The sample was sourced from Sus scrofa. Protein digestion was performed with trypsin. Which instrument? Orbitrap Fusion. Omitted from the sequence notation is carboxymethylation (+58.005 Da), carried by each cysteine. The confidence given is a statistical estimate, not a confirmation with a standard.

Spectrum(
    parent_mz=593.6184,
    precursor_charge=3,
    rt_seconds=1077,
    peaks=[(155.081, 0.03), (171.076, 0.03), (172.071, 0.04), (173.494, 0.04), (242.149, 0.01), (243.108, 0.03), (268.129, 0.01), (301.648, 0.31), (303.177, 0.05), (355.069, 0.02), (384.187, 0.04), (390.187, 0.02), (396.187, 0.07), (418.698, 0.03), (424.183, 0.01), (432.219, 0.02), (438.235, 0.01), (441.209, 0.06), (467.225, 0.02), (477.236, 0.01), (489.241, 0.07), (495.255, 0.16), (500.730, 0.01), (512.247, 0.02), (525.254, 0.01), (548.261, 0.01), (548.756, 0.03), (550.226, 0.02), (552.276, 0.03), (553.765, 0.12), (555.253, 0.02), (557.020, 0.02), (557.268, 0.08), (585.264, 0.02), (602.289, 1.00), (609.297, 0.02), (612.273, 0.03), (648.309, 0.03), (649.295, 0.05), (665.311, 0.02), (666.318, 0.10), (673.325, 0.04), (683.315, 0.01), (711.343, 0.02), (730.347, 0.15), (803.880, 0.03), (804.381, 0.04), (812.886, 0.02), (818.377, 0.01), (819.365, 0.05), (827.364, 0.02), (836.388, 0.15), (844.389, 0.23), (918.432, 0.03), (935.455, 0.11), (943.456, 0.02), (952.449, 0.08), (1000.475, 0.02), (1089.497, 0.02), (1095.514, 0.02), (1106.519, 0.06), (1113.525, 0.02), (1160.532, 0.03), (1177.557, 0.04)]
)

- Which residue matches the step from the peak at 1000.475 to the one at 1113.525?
  A gap of 113.050 fits proline (P) with oxidation, residue mass 113.048.

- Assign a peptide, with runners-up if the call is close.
  GPP(ox)GAVGNP(ox)GVNGAP(ox)GEAGR (85%)

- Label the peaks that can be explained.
  303.177 y3 | 432.219 y4 | 489.241 y5 | 602.289 y6 | 301.648 y6 2+ | 673.325 y7 | 730.347 y8 | 844.389 y9 | 943.456 y10 | 1000.475 y11 | 1113.525 y12 | 557.268 y12 2+ | 812.886 y18 2+ | 155.081 b2 | 268.129 b3 | 396.187 b5 | 495.255 b6 | 552.276 b7 | 666.318 b8 | 836.388 b10 | 935.455 b11 | 1106.519 b13 | 1177.557 b14 | 585.264 y6-NH3 | 827.364 y9-NH3 | 1095.514 y12-H2O | 548.261 y12-H2O 2+ | 548.756 y12-NH3 2+ | 803.880 y18-H2O 2+ | 648.309 b8-H2O | 649.295 b8-NH3 | 818.377 b10-H2O | 819.365 b10-NH3 | 918.432 b11-NH3 | 1089.497 b13-NH3 | 1160.532 b14-NH3 | 171.076 internal P(ox)G | 172.071 internal GN | 243.108 internal NGA | 384.187 internal VGNP(ox) | 438.235 internal PP(ox)GAV | 441.209 internal P(ox)GVNG | 512.247 internal P(ox)GAVGN | 804.381 y18-H2O 2+ isotope

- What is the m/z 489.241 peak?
  At m/z 489.241: y5, corresponding to the last 5 residues (GEAGR), charge 1+.

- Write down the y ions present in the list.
  y3, y4, y5, y6, y7, y8, y9, y10, y11, y12 and y18.

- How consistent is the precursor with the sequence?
  Using the theoretical m/z of 593.6187, one obtains an error of -0.5 ppm.

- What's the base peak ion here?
  Peak m/z 602.289 -> y6: the last 6 residues (PGEAGR), charge 1+.